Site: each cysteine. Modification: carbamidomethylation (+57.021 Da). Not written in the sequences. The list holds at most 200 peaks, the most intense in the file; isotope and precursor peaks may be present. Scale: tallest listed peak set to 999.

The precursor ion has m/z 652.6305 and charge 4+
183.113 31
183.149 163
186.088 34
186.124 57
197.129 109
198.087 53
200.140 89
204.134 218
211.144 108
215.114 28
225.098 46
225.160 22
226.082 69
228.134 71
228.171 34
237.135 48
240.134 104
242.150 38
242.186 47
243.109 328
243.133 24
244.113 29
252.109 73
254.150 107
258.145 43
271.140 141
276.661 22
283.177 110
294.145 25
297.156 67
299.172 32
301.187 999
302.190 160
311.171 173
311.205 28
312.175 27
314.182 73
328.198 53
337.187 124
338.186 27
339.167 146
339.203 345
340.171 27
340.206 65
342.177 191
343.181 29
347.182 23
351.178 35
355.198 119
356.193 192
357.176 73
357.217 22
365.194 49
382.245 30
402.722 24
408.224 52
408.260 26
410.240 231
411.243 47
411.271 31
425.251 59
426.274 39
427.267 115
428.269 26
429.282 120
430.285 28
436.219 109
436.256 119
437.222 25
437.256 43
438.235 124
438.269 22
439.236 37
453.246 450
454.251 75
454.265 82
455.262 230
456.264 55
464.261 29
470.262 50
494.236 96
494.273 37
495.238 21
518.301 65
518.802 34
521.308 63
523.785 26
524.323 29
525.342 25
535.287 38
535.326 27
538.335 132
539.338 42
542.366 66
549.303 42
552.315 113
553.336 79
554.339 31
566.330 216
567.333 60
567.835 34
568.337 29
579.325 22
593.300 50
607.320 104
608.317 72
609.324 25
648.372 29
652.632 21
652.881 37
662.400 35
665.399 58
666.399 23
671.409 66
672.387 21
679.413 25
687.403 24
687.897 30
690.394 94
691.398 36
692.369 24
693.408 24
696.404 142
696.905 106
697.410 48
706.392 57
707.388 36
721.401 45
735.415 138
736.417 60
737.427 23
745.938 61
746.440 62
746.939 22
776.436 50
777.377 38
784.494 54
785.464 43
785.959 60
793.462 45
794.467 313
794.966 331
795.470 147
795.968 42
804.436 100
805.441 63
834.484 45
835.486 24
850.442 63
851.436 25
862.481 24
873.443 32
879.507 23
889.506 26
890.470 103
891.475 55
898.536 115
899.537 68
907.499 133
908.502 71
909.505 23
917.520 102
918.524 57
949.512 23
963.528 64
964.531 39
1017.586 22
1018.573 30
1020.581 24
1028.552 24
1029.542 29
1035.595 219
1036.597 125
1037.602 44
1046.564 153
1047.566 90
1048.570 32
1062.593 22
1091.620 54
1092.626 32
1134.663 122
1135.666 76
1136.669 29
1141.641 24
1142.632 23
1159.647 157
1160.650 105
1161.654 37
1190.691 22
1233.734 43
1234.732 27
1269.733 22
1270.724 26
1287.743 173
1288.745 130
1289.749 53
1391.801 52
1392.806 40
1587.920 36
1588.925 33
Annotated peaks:
y2	204.134
y3	301.187
y4	429.282
y5	542.366
y6	671.409
y7	784.494
y8	898.536
y9	1035.595
y9^2	518.301
y10	1134.663
y11	1233.734
y13	1391.801
y13^2	696.404
y14^2	745.938
y15	1587.920
y15^2	794.467
y18^3	648.372
b3	271.140
b4	342.177
b5	455.262
b6	552.315
b7	665.399
b8	793.462
b9	907.499
b10	1020.581
y2-H2O	186.124
y3-H2O	283.177
y4-H2O	411.271
y5-NH3	525.342
y9-H2O	1017.586
y9-NH3	1018.573
y13-H2O^2	687.403
y13-NH3^2	687.897
y15-H2O^2	785.464
y15-NH3^2	785.959
b5-NH3	438.235
b6-NH3	535.287
b8-NH3	776.436
b9-NH3	890.470
a4	314.182
a5	427.267
a6	524.323
a9	879.507
precursor^4	652.632
int. VGT-H2O	240.134
int. GNA	243.109
int. PVG	254.150
int. VGT	258.145
int. NAL	299.172
int. NIE-H2O	339.167
int. PLQ	339.203
int. VHN	351.178
int. PVGT	355.198
int. LQN	356.193
int. NIE	357.176
int. HNI	365.194
int. PLQN	453.246
int. PVGTV	454.265
int. VHNI	464.261
int. NIEL	470.262
int. HNIE	494.236
int. PVGTVV	553.336
int. PLQNI	566.330
int. GNA 13C	244.113
y3 13C	302.190
int. NIE-H2O 13C	340.171
int. PLQ 13C	340.206
b4 13C	343.181
a5 13C	428.269
y4 13C	430.285
b5-NH3 13C	439.236
int. PLQN 13C	454.251
b5 13C	456.264
int. HNIE 13C	495.238
y9^2 13C	518.802
int. PVGTVV 13C	554.339
int. PLQNI 13C	567.333
int. PLQNI 13C2	568.337
precursor^4 13C	652.881
b7 13C	666.399
y13^2 13C	696.905
y13^2 13C2	697.410
y14^2 13C	746.440
y14^2 13C2	746.939
y15^2 13C	794.966
y15^2 13C2	795.470
y15^2 13C3	795.968
b9-NH3 13C	891.475
y8 13C	899.537
b9 13C	908.502
b9 13C2	909.505
y9 13C	1036.597
y9 13C2	1037.602
y10 13C	1135.666
y10 13C2	1136.669
y11 13C	1234.732
y13 13C	1392.806
y15 13C	1588.925
Leading candidate: VGNALPLQNIPVGTVVHNIELKPGK (confidence 99%)
Mods: none
Error: +0.8 ppm
Explained intensity: 62%
Cleavages seen: 20 of 24
Measured neutral mass: 2606.493 Da
Residues whose order the peaks leave open: V1-N3, G13-T14, G24-K25

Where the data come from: The sample under study is from Staphylococcus aureus. Conditions of this sample: strain: SA191REV (sequence type 239); material: cells; medium: LB. Cleaved with trypsin. Measurements were performed with Q Exactive HF as the instrument.